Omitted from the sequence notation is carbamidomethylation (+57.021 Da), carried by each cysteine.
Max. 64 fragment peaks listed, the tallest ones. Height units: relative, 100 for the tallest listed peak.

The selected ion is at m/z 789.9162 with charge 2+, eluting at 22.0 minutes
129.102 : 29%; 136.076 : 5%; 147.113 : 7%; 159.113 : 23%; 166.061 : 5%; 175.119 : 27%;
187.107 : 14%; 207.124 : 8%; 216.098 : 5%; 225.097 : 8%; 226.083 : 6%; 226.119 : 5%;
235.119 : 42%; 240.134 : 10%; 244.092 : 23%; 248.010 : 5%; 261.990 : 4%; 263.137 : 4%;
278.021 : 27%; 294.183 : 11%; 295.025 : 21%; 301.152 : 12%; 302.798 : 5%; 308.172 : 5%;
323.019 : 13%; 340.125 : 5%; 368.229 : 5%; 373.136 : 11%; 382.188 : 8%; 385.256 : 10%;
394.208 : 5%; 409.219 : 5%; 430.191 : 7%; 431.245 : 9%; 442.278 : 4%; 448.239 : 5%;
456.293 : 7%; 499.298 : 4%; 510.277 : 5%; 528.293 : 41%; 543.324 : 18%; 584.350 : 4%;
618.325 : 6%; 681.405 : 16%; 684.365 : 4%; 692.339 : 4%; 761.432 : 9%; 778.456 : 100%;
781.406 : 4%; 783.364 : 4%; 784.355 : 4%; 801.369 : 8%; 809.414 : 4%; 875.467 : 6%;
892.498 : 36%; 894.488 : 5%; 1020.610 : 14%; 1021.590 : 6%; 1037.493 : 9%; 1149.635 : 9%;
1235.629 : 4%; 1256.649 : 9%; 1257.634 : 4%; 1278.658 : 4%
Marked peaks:
y1+ +R	175.12
y3+ +PI	385.26
y4+ +A	456.29
y5+ +Q	584.35
y6+ +P	681.41
y7+ +P	778.46
y8+ +N	892.50
y10+ +EK	1149.64
b2+ +SV	187.11
b3+ +N	301.15
b4+ +E	430.19
b7+ +EKN	801.37
y3-NH3+	368.23
y7-NH3+	761.43
y8-NH3+	875.47
b7-H2O+	783.36
b7-NH3+	784.36
a2+	159.11
p-NH3++	781.41
int NE-CO	216.10
int NE-H2O	226.08
int PQ	226.12
int NE	244.09
int NEE	373.14
int PPQA	394.21
Best match: SVNEEKNPPQAPIR, secure
Calculated mass: 1577.8162 Da | Precursor mass error: +1.1 ppm | Bond coverage: 10 of 13 | Order taken from the database: S1-V2, E5-K6, P12-I13

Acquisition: The study's record names Candida albicans and Proteus mirabilis HI4320. Experimental condition: strain: HI4320; medium: KBM cell culture medium; treatment: none (unconditioned medium); time: 5 h. Protein cleavage by trypsin. The data come from Q Exactive HF.